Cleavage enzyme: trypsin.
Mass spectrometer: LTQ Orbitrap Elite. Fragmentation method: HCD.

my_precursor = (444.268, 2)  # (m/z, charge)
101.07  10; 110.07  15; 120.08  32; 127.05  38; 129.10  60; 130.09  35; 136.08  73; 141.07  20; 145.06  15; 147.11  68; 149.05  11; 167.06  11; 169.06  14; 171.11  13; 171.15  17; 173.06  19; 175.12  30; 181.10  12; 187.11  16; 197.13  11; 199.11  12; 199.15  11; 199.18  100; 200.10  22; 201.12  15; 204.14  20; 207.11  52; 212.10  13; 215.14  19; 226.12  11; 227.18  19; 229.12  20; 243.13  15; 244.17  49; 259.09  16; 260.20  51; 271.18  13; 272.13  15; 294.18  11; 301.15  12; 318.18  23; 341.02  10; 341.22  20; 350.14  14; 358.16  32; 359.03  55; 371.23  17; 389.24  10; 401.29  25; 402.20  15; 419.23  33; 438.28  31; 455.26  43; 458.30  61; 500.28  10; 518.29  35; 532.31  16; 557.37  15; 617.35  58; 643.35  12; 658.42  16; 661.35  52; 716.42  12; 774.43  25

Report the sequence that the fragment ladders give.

Precursor at m/z 444.268 and 2+, hence neutral mass 886.521 Da.

Stepping through the y ions from the C-terminus, beginning from water plus a proton (19.018):
y1 147.11: +128.09 = K
y2 204.14: +57.03 = G
y3 318.18: +114.04 = N
y4 419.23: +101.05 = T
y5 532.31: +113.08 = L/I
y6 661.35: +129.04 = E
Last y -> MH+ (whole peptide): 226.18 = a gap consistent with L/I + L/I

So far the sequence reads [226.18 Da]ELTNGK, with masses in place of the unread parts. Mass does not tell L from I, so L stands for either.

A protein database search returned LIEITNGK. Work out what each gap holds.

- LI: calculated 226.168, observed 226.18
Peptide mass: 886.512 Da (calculated).

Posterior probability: 99%
Matched peaks: y1 = 147.11, y2 = 204.14, y3 = 318.18, y4 = 419.23, y5 = 532.31, y6 = 661.35, b2 = 227.18, y1-H2O = 129.10, y1-NH3 = 130.09, y2-NH3 = 187.11, y3-NH3 = 301.15, y4-NH3 = 402.20, y6-H2O = 643.35, a2 = 199.18
Further peaks fit a co-eluting peptide: GDVVEEIK [z=2] - b2 = 173.06, y2 = 260.20, b3 = 272.13, y3 = 389.24, y4 = 518.29, y5 = 617.35, y6 = 716.42